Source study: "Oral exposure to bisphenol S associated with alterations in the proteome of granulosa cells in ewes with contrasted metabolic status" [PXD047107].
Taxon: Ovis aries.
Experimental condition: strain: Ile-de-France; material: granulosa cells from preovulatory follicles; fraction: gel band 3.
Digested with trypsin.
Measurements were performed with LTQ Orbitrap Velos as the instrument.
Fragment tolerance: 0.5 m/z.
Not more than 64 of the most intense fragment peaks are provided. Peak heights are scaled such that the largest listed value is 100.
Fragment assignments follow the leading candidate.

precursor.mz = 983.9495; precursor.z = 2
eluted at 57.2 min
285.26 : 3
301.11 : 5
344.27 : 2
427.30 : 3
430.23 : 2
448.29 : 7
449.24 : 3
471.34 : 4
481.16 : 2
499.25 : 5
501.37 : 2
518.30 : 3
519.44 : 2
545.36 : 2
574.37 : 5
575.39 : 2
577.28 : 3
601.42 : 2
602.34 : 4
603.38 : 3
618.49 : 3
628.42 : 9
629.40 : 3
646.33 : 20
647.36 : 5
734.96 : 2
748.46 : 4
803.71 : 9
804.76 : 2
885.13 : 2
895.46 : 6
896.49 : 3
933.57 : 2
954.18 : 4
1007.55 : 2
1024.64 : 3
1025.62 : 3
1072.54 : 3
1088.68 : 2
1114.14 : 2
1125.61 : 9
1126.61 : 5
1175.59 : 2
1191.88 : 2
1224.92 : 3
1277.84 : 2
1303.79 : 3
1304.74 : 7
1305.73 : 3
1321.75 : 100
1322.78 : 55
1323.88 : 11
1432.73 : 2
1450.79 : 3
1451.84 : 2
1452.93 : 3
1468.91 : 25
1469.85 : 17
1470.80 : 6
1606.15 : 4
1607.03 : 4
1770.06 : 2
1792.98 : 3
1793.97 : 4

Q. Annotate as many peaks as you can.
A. 344.27 b3-H2O | 471.34 a4 | 499.25 b4 | 518.30 y4 | 618.49 a5 | 628.42 b5-H2O | 646.33 b5 | 748.46 y6 | 803.71 y13²⁺ | 895.46 y7 | 896.49 y7+i | 1007.55 y8-NH3 | 1024.64 y8 | 1025.62 y8+i | 1072.54 b9 | 1125.61 y9 | 1126.61 y9+i | 1304.74 y11-NH3 | 1305.73 y11-NH3+i | 1321.75 y11 | 1322.78 y11+i | 1450.79 y12-H2O | 1468.91 y12 | 1469.85 y12+i | 1792.98 b15

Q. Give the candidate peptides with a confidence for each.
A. TPYHFPVTEFTENNDR, 0.99

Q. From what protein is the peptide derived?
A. Uncharacterized protein (LOC101113728, A0AC11ESM5), residues 390 to 405 (other genes whose proteins hold it: 1).

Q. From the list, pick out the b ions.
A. b4, b5, b9 and b15.

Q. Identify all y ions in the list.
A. y4, y6, y7, y8, y9, y11, y12 and y13.

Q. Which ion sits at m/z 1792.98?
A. Peak m/z 1792.98 -> b15: the first 15 residues (TPYHFPVTEFTENND), charge 1+.